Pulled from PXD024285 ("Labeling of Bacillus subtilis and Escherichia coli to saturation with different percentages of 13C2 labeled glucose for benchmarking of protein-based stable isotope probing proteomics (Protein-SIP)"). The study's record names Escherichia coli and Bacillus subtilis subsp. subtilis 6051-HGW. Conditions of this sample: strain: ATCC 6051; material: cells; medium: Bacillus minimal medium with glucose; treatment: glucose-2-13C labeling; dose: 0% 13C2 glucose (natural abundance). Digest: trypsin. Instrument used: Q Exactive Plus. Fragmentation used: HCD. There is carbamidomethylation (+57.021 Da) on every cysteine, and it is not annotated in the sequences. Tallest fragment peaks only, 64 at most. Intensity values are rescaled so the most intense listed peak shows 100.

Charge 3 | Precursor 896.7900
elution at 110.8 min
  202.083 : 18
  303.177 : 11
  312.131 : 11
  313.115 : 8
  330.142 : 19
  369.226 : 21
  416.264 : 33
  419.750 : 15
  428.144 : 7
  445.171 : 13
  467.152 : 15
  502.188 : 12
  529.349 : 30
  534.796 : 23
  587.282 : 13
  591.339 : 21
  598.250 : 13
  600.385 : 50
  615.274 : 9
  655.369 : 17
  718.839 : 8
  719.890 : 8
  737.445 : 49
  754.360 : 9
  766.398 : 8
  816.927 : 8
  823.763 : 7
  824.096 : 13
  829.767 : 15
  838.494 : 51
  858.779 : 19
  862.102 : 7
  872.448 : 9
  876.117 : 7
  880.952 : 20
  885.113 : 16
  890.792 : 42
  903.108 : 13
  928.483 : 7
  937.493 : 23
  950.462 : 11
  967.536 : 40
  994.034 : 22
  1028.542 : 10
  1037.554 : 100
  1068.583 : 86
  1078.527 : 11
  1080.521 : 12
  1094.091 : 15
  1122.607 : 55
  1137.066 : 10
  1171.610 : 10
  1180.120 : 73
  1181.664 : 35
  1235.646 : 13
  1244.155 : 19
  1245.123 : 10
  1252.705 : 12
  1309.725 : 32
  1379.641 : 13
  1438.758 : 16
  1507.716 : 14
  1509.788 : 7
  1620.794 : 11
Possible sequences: no peptide assigned
Precursor neutral mass: 2687.348 Da